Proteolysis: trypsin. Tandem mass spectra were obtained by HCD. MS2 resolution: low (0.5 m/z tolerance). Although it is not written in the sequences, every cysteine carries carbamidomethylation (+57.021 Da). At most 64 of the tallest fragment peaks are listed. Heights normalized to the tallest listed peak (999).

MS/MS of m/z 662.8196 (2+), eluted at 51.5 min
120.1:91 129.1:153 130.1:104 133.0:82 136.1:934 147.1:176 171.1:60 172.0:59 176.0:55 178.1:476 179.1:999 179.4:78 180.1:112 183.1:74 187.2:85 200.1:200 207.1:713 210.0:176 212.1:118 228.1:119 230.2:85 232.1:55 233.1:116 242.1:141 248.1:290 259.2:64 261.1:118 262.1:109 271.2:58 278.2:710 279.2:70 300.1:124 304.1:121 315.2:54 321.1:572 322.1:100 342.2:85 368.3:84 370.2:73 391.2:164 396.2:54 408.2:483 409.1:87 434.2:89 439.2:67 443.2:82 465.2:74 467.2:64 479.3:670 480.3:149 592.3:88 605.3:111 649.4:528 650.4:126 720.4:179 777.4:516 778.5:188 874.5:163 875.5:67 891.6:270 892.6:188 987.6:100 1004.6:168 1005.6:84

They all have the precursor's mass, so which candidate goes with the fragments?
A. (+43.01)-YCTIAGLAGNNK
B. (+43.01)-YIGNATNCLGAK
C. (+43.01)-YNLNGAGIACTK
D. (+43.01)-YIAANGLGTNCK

C fits best.

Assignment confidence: probable, 85%
Ion assignments:
- 147.1: y1
- 248.1: y2
- 408.2: y3
- 479.3: y4
- 592.3: y5
- 649.4: y6
- 720.4: y7
- 777.4: y8
- 891.6: y9
- 1004.6: y10
- 207.1: b1
- 321.1: b2
- 434.2: b3
- 605.3: b5
- 129.1: y1-H2O
- 230.2: y2-H2O
- 391.2: y3-NH3
- 304.1: b2-NH3
- 179.1: a1
- 136.1: Imm-Y
- 409.1: y3 M+1
- 480.3: y4 M+1
- 650.4: y6 M+1
- 778.5: y8 M+1
- 892.6: y9 M+1
- 1005.6: y10 M+1